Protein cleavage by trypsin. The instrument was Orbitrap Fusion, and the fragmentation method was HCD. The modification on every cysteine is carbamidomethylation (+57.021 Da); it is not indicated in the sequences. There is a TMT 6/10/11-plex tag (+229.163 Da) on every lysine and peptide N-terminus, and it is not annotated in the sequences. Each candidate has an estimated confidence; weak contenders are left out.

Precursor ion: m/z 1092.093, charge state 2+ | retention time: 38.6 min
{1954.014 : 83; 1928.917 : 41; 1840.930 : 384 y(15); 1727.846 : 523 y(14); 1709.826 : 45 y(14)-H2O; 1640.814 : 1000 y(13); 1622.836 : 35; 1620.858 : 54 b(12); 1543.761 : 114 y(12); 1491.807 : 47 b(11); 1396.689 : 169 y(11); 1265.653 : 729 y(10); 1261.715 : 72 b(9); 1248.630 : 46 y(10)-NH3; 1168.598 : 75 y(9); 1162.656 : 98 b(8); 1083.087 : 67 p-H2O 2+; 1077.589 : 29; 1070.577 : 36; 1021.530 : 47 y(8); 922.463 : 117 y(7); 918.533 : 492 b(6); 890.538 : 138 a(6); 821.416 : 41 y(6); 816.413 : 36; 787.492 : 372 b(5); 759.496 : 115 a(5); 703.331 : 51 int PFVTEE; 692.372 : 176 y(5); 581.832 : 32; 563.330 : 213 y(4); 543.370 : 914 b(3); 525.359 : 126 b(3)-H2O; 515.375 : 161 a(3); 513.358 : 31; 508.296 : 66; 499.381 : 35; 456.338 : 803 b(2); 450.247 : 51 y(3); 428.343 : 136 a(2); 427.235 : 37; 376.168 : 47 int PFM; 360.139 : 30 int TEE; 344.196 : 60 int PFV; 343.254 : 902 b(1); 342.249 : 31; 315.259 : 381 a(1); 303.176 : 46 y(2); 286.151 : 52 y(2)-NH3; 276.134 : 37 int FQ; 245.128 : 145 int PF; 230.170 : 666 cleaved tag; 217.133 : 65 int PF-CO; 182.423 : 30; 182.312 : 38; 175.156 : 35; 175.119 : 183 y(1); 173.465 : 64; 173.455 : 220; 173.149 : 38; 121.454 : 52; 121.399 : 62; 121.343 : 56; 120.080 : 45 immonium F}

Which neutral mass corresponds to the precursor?
By the relation M = (m/z − 1.00728) × 2, M is 2182.171 Da.

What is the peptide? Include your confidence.
LLSPFMPFVTEELFQR
Confidence in the match: very strong, 99%

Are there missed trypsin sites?
None present.

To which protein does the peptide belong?
Valine--tRNA ligase (VARS1, P26640), residues 1059 to 1074.